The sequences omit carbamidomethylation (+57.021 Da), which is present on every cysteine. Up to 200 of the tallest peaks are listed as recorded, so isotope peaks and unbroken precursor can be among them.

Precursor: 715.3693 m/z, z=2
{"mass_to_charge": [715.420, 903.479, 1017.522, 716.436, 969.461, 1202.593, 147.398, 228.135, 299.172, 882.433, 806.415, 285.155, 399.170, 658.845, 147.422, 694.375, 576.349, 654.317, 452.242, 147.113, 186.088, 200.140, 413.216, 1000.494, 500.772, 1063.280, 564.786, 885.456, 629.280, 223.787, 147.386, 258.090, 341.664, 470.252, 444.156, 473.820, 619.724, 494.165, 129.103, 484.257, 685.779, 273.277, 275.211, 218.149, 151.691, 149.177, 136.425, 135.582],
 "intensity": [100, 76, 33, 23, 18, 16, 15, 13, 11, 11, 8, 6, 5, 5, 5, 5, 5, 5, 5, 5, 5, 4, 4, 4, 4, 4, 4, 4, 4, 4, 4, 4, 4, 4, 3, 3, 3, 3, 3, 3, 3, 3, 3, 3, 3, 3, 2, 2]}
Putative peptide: (+43.01)-ALGQNPTESDVKK
Certainty: 85%
Modifications: carbamylation on the N-terminus
Chemical formula: C59H100N18O23
Calculated monoisotopic mass: 1428.7209 Da
Matched intensity: 44%
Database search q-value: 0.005
Neutral mass: 1428.724 Da
Identified fragments:
129.103 → y1-H2O+
147.113 → y1+
186.088 → int(GQ)
200.140 → a2+
228.135 → b2+
275.211 → y2+
285.155 → b3+
299.172 → int(LGQ)
413.216 → b4+
452.242 → y8++
564.786 → y10-NH3++
629.280 → int(PTESDV)
806.415 → y7+
885.456 → y8-H2O+
903.479 → y8+
1000.494 → y9-NH3+
1017.522 → y9+
1202.593 → y11+

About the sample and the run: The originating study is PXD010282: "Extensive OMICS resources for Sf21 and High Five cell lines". Species listed for the study: Spodoptera frugiperda and Trichoplusia ni. The sample: strain: High Five; material: cells; extract: tryptic peptides, high pH reversed-phase prefractionated; method: MaxQuant Andromeda peak list, HCD FTMS. For digestion, trypsin was used. Fragment m/z values are singly charged equivalents where a charge could be assigned, and as recorded otherwise.